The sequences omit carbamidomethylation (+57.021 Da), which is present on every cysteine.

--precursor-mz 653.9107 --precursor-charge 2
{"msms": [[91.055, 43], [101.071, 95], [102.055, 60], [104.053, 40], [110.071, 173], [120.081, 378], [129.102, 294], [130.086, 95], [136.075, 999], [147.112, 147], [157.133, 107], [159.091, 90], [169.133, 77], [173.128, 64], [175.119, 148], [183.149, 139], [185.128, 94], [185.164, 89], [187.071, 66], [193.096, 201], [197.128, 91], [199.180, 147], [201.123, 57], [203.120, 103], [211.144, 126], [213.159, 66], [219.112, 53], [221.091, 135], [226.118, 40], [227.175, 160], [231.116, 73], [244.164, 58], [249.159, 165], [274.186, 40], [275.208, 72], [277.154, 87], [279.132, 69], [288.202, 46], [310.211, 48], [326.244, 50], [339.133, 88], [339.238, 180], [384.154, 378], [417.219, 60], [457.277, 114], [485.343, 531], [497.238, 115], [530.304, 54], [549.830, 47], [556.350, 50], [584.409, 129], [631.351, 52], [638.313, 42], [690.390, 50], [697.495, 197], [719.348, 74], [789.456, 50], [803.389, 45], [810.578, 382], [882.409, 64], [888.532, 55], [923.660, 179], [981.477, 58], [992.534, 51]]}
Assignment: GYYIIIVPLKK
Estimated confidence: 99%
Other candidates: none in contention
Molecular formula: C66H107N13O14; Bonds covered: 8 of 10; Stretches of unproven order: G1-Y2, P8-L9
Identified fragments: 129.102 = y1-H2O; 130.086 = y1-NH3; 136.075 = immonium Y; 147.112 = y1; 169.133 = internal-VP-CO; 183.149 = internal-PL-CO; 185.164 = internal-IV-CO; 193.096 = a2; 197.128 = internal-VP; 199.180 = internal-II-CO; 211.144 = internal-PL; 213.159 = internal-IV; 221.091 = b2; 227.175 = internal-II; 249.159 = internal-YI-CO; 275.208 = y2; 277.154 = internal-YI; 310.211 = internal-IVP; 326.244 = internal-IIV; 339.238 = internal-PLK; 384.154 = b3; 485.343 = y4; 497.238 = b4; 584.409 = y5; 697.495 = y6; 810.578 = y7; 923.660 = y8

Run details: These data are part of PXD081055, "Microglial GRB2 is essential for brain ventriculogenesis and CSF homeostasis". The sample was taken from Mus musculus. The sample: material: whole brain; genotype: microglia-specific Grb2 knockout (Cx3cr1-Cre Grb2 fl/fl); health: hydrocephalus. The sample was digested using trypsin. Mass spectrometer Q Exactive Plus, fragmentation HCD.